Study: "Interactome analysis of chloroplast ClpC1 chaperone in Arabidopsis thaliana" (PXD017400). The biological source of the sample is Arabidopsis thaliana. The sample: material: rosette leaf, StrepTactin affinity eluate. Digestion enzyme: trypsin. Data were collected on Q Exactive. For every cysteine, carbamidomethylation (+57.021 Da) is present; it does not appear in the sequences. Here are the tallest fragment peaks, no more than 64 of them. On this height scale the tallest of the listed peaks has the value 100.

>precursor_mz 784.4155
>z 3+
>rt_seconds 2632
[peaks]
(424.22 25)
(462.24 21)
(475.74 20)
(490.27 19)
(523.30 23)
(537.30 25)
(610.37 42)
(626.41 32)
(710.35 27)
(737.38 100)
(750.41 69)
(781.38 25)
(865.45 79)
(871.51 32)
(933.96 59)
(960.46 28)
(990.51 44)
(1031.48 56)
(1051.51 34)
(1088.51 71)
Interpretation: IFYVLNQPPEVWDGGVGFVSK - strong, 90%
Chemical formula: C113H163N25O30; Calculated monoisotopic mass: 2350.1998 Da; Error: +10.6 ppm; Share of listed intensity explained: 43%; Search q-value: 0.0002; Precursor neutral mass: 2350.225 Da
What each peak is: 737.38 y14^2+; 865.45 y9; 750.41 b6; 1051.51 y10; 537.30 y5; 424.22 b3; 523.30 b4